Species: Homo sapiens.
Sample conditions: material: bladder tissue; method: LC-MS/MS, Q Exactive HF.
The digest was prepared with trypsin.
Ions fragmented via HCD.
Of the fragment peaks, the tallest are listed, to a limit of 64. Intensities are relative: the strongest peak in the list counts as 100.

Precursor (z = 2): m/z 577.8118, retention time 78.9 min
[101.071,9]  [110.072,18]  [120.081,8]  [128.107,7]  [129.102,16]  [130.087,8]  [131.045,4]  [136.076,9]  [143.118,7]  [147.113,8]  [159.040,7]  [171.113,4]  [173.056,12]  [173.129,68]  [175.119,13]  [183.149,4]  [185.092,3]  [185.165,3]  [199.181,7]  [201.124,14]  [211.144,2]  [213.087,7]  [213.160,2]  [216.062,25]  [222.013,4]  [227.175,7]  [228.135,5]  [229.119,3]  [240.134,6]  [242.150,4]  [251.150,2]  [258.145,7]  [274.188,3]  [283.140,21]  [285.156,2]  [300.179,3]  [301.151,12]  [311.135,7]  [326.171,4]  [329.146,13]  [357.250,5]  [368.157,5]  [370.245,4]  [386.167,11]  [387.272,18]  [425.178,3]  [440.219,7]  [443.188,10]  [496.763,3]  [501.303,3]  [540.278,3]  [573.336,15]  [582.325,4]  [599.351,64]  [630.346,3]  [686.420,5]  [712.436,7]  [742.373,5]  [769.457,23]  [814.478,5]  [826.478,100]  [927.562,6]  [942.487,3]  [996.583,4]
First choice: (+43.01)-DGLGGLPDIVR
ID confidence: 0.99
Intensity explained: 59%; Protein: Ubiquitin carboxyl-terminal hydrolase 5 (USP5, P45974); Protein positions: 134-144; Measured neutral mass: 1153.609 Da; Order not fixed by the main ion series: P7-D8
Fragment assignments: a1 = 131.045 | internal GL-CO = 143.118 | b1 = 159.040 | internal GL = 171.113 | y1 = 175.119 | internal LP-CO = 183.149 | internal PD-CO = 185.092 | internal IV-CO = 185.165 | internal DI-CO = 201.124 | internal LP = 211.144 | internal PD = 213.087 | internal IV = 213.160 | b2 = 216.062 | internal GLG = 228.135 | internal DI = 229.119 | y2 = 274.188 | internal GLGG = 285.156 | y5^2+ = 300.179 | a3 = 301.151 | b3-H2O = 311.135 | internal LPD = 326.171 | b3 = 329.146 | b4-H2O = 368.157 | y3-NH3 = 370.245 | b4 = 386.167 | y3 = 387.272 | b5-H2O = 425.178 | b5 = 443.188 | y5-NH3 = 582.325 | y5 = 599.351 | y6 = 712.436 | y7 = 769.457 | y8 = 826.478 | y10 = 996.583